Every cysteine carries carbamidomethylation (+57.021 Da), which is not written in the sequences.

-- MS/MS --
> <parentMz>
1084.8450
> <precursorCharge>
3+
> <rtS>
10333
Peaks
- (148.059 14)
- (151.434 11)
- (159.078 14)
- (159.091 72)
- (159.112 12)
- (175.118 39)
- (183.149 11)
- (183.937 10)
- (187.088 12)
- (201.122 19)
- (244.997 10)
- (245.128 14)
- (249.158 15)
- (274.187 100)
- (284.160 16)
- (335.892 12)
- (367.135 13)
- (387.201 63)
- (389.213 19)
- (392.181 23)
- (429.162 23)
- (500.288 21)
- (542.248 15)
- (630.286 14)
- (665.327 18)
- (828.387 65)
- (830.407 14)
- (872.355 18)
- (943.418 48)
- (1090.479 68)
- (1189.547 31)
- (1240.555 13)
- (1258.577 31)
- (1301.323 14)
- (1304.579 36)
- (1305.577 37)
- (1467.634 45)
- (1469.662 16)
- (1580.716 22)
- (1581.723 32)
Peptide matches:
1. SLWLQDSPSEDITSILYDVFDYFEDVR (confidence 99%)
Monoisotopic mass: 3251.5187 Da | Matched intensity: 79% | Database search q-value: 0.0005 | Measured neutral mass: 3251.513 Da | Residues the ladder does not order: S1-L2, Q5-S7, P8-D11, I12-I15, F23-E24
Marked peaks: 175.118 = y1, 274.187 = y2, 389.213 = y3, 665.327 = y5, 828.387 = y6, 943.418 = y7, 1090.479 = y8, 1189.547 = y9, 1304.579 = y10, 1467.634 = y11, 1580.716 = y12, 201.122 = b2, 387.201 = b3, 500.288 = b4, 830.407 = b7, 1258.577 = b11, 1240.555 = b11-H2O, 392.181 = LYD internal, 429.162 = PSED internal, 542.248 = PSEDI internal, 159.091 = immonium W, 1305.577 = y10 13C, 1581.723 = y12 13C

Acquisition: The sample analysed here came from Arabidopsis thaliana. Protease for the digest: trypsin.